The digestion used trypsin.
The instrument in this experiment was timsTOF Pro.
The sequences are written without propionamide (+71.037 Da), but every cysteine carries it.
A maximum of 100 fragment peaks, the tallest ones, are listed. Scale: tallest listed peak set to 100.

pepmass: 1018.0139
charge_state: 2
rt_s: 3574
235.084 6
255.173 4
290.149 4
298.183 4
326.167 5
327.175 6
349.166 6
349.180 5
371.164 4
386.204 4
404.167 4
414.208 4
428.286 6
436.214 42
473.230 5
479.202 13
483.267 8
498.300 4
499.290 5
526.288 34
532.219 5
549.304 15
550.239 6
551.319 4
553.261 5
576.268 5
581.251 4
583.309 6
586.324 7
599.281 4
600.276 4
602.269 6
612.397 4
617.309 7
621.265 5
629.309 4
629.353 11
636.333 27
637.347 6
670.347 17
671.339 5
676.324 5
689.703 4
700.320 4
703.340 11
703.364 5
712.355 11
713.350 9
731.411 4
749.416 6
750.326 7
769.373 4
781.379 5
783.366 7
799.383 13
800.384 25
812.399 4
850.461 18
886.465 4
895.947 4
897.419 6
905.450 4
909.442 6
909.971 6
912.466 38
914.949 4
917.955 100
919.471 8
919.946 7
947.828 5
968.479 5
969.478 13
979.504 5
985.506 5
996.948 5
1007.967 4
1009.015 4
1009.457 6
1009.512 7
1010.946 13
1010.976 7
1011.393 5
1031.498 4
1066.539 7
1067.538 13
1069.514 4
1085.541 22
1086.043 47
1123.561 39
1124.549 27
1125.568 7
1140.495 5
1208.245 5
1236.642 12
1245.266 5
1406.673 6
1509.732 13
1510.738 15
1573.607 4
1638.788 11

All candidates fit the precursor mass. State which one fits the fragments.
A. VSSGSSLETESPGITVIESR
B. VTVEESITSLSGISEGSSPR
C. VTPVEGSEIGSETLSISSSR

Answer: C, VTPVEGSEIGSETLSISSSR. b and y ions with a match: 1 for A, 2 for B and 20 for C.

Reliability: 99%
Annotated peaks: y3+ at 349.180, y4+ at 436.214, y5+ at 549.304, y6+ at 636.333, y7+ at 749.416, y8+ at 850.461, y9+ at 979.504, y10+ at 1066.539, y11+ at 1123.561, y12+ at 1236.642, y15+ at 1509.732, y16+ at 1638.788, y18++ at 917.955, y19++ at 968.479, b5+ at 526.288, b6+ at 583.309, b7+ at 670.347, b8+ at 799.383, b9+ at 912.466, b10+ at 969.478, y7-H2O+ at 731.411, y18-NH3++ at 909.442, b8-H2O+ at 781.379, precursor-H2O++ at 1009.015, precursor-NH3++ at 1009.512, y15+ isotope at 1510.738